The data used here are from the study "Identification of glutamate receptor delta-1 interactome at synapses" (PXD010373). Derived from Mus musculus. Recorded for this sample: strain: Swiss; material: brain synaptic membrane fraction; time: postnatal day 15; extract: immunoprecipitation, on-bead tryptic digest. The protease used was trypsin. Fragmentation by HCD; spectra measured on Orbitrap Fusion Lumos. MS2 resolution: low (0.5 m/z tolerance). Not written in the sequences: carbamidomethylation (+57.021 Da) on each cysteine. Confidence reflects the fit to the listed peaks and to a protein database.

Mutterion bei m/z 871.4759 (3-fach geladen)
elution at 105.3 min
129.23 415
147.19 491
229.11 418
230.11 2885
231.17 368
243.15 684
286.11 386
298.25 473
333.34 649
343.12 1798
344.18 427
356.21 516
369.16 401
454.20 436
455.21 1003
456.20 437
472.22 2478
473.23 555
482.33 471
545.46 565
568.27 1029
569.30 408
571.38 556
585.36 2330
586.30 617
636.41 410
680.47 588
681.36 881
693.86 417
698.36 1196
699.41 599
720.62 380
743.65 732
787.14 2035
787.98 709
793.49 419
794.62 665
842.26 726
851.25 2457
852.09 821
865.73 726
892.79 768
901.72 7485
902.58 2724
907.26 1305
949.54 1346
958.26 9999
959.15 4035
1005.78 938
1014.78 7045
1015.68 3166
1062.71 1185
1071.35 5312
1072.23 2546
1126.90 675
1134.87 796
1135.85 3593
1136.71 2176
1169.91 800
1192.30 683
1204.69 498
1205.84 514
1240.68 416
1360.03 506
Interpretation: DNLELILTQSVDEIGVRGDLVSVK [99%]
Formula: C113H194N30O40 | Calculated monoisotopic mass: 2611.4069 Da | Protein match: Large ribosomal subunit protein bL9m (Mrpl9, Q99N94) | Observed mass: 2611.406 Da
Assignments:
129.23 415 = unknown
147.19 491 = y1
229.11 418 = y2-NH3
230.11 2885 = b2
231.17 368 = unknown
243.15 684 = unknown
286.11 386 = unknown
298.25 473 = unknown
333.34 649 = y3
343.12 1798 = b3
344.18 427 = unknown
356.21 516 = unknown
369.16 401 = unknown
454.20 436 = b4-H2O
455.21 1003 = b4-NH3
456.20 437 = unknown
472.22 2478 = b4
473.23 555 = b4 13C
482.33 471 = unknown
545.46 565 = y5
568.27 1029 = b5-NH3
569.30 408 = b5-NH3 13C
571.38 556 = unknown
585.36 2330 = b5
586.30 617 = b5 13C
636.41 410 = y12(2+)
680.47 588 = b6-H2O
681.36 881 = b6-NH3
693.86 417 = y13(2+)
698.36 1196 = b6
699.41 599 = unknown
720.62 380 = unknown
743.65 732 = y14(2+)
787.14 2035 = y15(2+)
787.98 709 = unknown
793.49 419 = b7-H2O
794.62 665 = unknown
842.26 726 = unknown
851.25 2457 = y16(2+)
852.09 821 = unknown
865.73 726 = unknown
892.79 768 = unknown
901.72 7485 = y17(2+)
902.58 2724 = unknown
907.26 1305 = unknown
949.54 1346 = unknown
958.26 9999 = y18(2+)
959.15 4035 = unknown
1005.78 938 = y19-H2O(2+)
1014.78 7045 = y19(2+)
1015.68 3166 = unknown
1062.71 1185 = unknown
1071.35 5312 = y20(2+)
1072.23 2546 = unknown
1126.90 675 = unknown
1134.87 796 = unknown
1135.85 3593 = y21(2+)
1136.71 2176 = unknown
1169.91 800 = unknown
1192.30 683 = y22(2+)
1204.69 498 = unknown
1205.84 514 = unknown
1240.68 416 = unknown
1360.03 506 = unknown